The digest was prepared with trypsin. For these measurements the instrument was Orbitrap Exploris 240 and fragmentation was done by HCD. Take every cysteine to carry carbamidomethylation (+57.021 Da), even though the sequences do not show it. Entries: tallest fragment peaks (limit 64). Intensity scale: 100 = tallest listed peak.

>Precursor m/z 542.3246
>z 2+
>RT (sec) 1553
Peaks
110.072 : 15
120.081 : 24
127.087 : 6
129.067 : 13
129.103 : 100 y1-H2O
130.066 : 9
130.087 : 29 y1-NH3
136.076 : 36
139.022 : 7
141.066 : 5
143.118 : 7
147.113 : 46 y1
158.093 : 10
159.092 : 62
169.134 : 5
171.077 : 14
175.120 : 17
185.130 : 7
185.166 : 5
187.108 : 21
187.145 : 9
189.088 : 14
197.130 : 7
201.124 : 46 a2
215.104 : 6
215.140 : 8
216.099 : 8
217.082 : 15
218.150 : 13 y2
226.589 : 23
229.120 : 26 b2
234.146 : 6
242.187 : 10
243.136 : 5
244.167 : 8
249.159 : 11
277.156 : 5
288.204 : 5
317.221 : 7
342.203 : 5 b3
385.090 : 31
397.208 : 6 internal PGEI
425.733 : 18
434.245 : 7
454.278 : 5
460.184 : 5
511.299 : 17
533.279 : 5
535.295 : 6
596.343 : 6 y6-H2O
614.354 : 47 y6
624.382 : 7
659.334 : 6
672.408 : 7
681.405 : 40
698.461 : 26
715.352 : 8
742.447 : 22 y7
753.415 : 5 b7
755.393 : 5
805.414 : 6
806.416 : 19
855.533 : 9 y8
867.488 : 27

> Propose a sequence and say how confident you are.
1. DLIKPGEIAK (0.99)

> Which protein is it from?
GTPase ERA-like, chloroplastic (At5g66470, Q8VZ74), residues 251 to 260 (shared; other genes: 3).

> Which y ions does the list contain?
y1, y2, y6, y7 and y8.

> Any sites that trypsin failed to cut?
No, none.